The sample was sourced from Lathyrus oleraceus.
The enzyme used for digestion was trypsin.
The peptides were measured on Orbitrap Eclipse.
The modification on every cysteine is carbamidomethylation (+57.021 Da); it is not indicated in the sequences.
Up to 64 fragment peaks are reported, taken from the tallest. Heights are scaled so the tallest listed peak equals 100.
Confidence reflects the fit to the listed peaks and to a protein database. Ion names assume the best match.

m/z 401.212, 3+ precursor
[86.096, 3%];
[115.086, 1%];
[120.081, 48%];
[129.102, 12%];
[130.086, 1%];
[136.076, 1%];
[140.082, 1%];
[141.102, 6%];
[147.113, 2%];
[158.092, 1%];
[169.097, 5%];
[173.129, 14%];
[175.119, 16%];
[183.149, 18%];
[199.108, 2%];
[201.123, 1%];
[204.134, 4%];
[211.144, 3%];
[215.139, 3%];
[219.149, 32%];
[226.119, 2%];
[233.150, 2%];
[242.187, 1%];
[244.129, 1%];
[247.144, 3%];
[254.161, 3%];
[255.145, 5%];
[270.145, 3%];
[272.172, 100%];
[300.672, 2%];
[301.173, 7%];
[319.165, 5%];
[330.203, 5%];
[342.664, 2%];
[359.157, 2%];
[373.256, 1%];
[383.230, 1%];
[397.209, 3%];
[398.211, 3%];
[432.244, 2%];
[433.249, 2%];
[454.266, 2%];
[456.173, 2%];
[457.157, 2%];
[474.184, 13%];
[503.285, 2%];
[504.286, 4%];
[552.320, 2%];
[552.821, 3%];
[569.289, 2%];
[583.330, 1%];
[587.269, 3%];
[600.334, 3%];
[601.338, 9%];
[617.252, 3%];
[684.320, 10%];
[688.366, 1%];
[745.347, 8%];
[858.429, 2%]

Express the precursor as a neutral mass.
1200.614 Da; that is (m/z − 1.00728) times 3.

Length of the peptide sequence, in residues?
Peptide length = 10 residues.

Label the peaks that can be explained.
y1 +R: 175.119
y2 +P: 272.172
y5 +DDD: 617.252
y6 +K: 745.347
y7 +I: 858.429
y8^3 +P: 319.165
b2 +FV: 247.144
y1-17: 158.092
y2-18: 254.161
y2-17: 255.145
a2: 219.149
int. PI-28: 183.149
int. PI: 211.144
int. IK: 242.187
int. KD: 244.129
int. KDD: 359.157
int. PIKD: 454.266
int. KDDD: 474.184
int. PIKDD: 569.289
int. PIKDDD: 684.320
L/I immonium: 86.096
F immonium: 120.081

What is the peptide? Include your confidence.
{"FVPIKDDDPR": 0.99}